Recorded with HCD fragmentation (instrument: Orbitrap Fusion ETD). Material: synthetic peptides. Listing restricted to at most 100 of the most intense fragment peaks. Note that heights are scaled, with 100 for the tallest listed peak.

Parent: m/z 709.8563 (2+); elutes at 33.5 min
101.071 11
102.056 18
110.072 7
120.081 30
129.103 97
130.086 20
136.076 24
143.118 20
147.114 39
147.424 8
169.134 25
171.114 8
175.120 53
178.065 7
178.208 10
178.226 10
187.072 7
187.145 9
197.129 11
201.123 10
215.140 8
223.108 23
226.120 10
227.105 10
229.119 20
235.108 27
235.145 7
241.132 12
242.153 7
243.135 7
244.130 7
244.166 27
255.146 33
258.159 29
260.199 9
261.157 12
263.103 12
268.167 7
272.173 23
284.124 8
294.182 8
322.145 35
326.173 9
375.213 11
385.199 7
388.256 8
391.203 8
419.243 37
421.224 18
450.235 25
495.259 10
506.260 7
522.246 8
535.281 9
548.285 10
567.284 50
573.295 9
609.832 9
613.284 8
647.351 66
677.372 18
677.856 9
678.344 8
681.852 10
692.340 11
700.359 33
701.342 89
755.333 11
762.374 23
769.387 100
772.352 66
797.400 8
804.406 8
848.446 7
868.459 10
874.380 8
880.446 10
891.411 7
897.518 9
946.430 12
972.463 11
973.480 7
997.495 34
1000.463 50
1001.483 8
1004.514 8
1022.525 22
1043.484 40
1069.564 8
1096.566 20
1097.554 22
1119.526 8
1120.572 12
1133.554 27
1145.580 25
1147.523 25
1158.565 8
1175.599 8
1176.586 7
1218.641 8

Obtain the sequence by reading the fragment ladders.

Neutral mass 1417.698 Da (precursor m/z 709.8563, 2+).

The y ions, taken from the C-terminus, build up from water plus a proton (19.018):
y1 175.120: +156.102 = R
y2 272.173: +97.053 = P
y3 419.243: +147.070 = F
y4 548.285: +129.042 = E
y5 647.351: +99.066 = V
y6 762.374: +115.023 = D
y8 1004.514: +242.140 = a gap, perhaps E + L/I, or K + N
y9 1133.554: +129.040 = E
Step from the final y ion to the whole peptide (MH+): 285.15 = a gap, perhaps E + R, or V + W

The b series is read from the N-terminus and starts from a proton (1.007):
b? 772.352: +771.345 = an open gap
b? 1000.463: +228.111 = a gap, perhaps D + L/I, or E + V, or M + P
b? 1147.523: +147.060 = F
Final b -> MH+ less water: 253.17 = a gap, perhaps P + R

Together the steps give [gap 285.15]E[gap 242.140]DVEFPR, with each open stretch written as its mass.

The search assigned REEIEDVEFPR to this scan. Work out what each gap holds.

285.15 = RE (calculated 285.144)
242.140 = IE (calculated 242.127)
The peptide's calculated mass is 1417.684 Da.

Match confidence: 0.99
Ions assigned:
102.056  E immonium
120.081  F immonium
175.120  y1
255.146  y2-NH3
258.159  a2
272.173  y2
419.243  y3
548.285  y4
567.284  y9 2+
647.351  y5
701.342  precursor-NH3 2+
755.333  b6-NH3
762.374  y6
772.352  b6
972.463  a8
973.480  a8 isotope
1000.463  b8
1001.483  b8 isotope
1004.514  y8
1119.526  a9
1133.554  y9
1147.523  b9